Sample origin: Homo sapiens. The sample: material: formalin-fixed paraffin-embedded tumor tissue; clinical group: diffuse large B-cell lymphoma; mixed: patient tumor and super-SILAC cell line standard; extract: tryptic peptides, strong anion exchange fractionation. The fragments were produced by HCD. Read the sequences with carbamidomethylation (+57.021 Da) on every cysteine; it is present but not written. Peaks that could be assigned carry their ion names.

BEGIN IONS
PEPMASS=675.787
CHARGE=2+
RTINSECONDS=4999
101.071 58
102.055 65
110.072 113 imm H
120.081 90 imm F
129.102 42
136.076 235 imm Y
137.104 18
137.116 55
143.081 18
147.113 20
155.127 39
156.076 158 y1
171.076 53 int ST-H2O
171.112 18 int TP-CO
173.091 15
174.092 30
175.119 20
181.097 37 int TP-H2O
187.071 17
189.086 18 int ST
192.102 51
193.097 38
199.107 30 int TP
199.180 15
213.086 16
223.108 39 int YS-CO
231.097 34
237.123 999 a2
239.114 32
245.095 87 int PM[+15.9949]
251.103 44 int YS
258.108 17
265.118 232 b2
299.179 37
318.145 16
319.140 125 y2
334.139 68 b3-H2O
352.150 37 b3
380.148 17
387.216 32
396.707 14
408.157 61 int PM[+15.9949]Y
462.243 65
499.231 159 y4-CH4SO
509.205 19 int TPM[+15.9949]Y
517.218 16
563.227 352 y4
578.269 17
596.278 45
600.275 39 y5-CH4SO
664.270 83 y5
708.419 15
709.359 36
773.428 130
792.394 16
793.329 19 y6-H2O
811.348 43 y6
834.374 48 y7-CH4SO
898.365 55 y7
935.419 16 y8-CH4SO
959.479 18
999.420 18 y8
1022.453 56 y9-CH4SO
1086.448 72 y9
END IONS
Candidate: TYSTSFTPM[+15.9949]YH
Confidence in the match: secure
PTMs: oxidation on M9
Chemical formula: C61H83N13O20S
Calculated monoisotopic mass: 1349.5598 Da
Matched intensity: 76%
Backbone bonds with an ion: 8 of 10
Protein match: Glutathione reductase, mitochondrial (GSR, P00390)
Location: 442-452
Organism: Homo sapiens
Neutral mass: 1349.559 Da